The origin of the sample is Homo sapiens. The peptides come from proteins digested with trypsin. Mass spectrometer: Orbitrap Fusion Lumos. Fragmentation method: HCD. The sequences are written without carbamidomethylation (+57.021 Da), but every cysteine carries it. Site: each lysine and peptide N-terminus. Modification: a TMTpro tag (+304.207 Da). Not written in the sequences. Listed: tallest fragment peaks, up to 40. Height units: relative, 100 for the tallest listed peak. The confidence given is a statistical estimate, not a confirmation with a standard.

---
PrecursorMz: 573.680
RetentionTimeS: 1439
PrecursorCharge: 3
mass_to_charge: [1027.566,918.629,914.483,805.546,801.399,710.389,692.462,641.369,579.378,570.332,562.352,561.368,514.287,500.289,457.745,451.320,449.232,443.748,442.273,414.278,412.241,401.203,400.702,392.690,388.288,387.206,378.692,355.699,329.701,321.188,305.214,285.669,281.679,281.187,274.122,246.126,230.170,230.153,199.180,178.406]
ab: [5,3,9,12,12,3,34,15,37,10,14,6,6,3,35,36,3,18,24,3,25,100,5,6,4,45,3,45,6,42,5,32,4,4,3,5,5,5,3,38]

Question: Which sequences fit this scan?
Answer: {"HQACLLLQK": "99%"}

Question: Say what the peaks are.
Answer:
m/z 451.32: y1
m/z 579.38: y2
m/z 692.46: y3
m/z 805.55: y4
m/z 918.63: y5
m/z 442.27: b1
m/z 570.33: b2
m/z 285.67: b2(2+)
m/z 641.37: b3
m/z 321.19: b3(2+)
m/z 801.40: b4
m/z 401.20: b4(2+)
m/z 914.48: b5
m/z 457.75: b5(2+)
m/z 1027.57: b6
m/z 514.29: b6(2+)
m/z 561.37: y2-18
m/z 562.35: y2-17
m/z 281.68: y2-17(2+)
m/z 392.69: b4-17(2+)
m/z 449.23: b5-17(2+)
m/z 414.28: a1
m/z 246.13: internal CL-28
m/z 274.12: internal CL
m/z 387.21: internal CLL
m/z 500.29: internal CLLL
m/z 305.21: tag ion

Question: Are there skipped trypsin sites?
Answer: There are none.

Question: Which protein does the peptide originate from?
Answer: Myb-binding protein 1A (MYBBP1A, Q9BQG0), residues 1028 to 1036.

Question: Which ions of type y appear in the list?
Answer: y1, y2, y3, y4 and y5.

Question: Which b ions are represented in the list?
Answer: b1, b2, b3, b4, b5 and b6.